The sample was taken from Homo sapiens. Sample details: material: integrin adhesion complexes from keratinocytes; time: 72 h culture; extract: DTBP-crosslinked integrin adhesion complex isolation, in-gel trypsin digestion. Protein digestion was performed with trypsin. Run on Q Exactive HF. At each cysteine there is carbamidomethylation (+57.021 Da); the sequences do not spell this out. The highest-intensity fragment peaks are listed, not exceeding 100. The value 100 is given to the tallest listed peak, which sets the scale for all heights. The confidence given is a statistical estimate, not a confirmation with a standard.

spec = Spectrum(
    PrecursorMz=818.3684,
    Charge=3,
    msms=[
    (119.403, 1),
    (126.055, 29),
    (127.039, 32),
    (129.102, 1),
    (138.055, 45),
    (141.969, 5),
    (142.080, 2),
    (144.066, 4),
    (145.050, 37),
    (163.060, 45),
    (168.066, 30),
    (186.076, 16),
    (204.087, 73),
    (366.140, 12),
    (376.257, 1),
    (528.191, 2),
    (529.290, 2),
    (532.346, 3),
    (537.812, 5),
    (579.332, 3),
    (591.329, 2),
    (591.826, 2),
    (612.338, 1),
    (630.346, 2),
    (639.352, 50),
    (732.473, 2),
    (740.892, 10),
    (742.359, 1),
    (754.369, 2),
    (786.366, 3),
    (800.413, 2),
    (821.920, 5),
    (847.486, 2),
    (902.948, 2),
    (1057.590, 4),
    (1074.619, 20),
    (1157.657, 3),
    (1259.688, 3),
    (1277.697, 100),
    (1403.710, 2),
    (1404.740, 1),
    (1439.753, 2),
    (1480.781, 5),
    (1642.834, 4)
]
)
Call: LN(+1378.48)DTVGVTKK
ID confidence: 0.90
Mods: an N-glycan of composition HexNAc2Hex6 on N2; Formula: C98H169N15O56; Theoretical neutral mass: 2452.0838 Da; Error: -0.2 ppm; Explained intensity: 68%; Bond coverage: 5 of 9; Protein: Laminin subunit alpha-3 (LAMA3, Q16787); Residues: 2750-2759; Measured neutral mass: 2452.083 Da
Fragment matches: {"y1-H2O": 129.102, "HexNAc fragment": 138.055, "HexNAc fragment": 144.066, "HexNAc-2H2O": 168.066, "HexNAc-H2O": 186.076, "HexNAc": 204.087, "HexHexNAc": 366.140, "y3": 376.257, "Hex2HexNAc": 528.191, "y5": 532.346, "Y0^2": 537.812, "Y1^2": 639.352, "y7": 732.473, "Y2^2": 740.892, "b8": 800.413, "Y3^2": 821.920, "y8": 847.486, "Y4^2": 902.948, "Y0": 1074.619, "Y1": 1277.697, "Y2": 1480.781, "Y3": 1642.834}